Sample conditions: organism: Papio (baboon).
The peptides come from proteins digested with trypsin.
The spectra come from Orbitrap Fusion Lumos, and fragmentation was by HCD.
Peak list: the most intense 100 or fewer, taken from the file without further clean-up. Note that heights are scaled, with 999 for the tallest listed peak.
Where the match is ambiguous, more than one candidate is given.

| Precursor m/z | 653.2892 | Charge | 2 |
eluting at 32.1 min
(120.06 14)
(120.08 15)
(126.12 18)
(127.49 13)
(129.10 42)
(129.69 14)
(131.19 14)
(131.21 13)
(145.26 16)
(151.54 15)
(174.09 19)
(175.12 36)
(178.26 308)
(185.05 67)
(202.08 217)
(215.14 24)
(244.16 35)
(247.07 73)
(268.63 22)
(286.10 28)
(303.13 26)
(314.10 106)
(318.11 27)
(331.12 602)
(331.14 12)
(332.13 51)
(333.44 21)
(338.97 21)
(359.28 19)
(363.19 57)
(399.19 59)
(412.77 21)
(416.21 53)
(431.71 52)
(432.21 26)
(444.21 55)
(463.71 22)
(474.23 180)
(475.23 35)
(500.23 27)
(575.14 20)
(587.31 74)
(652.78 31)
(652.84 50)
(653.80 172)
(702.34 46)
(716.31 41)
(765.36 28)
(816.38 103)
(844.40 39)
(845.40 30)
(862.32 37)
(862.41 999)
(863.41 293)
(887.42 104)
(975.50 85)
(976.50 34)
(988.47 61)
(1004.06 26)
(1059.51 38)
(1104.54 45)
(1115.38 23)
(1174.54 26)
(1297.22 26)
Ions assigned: 175.12 (y1 +R) | 474.23 (y4 +PSD) | 587.31 (y5 +I) | 702.34 (y6 +D) | 816.38 (y7 +N) | 887.42 (y8 +A) | 988.47 (y9 +T) | 1059.51 (y10 +A) | 1174.54 (y11 +D) | 247.07 (b2 +MD) | 318.11 (b3 +A) | 475.23 (y4 13C)
Assignment: MDATANDIPSDR
How sure: firm, 99%
PTMs: none; Molecular formula: C51H84N16O22S; Bond coverage: 9 of 11; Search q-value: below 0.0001; Source protein: Protein disulfide-isomerase A4 (PDIA4, A0A2I3M9U8); Protein positions: 582-593; Stretches of unproven order: P9-D11
Probably co-isolated: SNEIPSTDVTDK, 2+, precursor 653.31. Ions: 202.08 (b2) | 331.12 (b3) | 363.19 (y3) | 444.21 (b4) | 765.36 (y7) | 862.41 (y8) | 975.50 (y9) | 1104.54 (y10)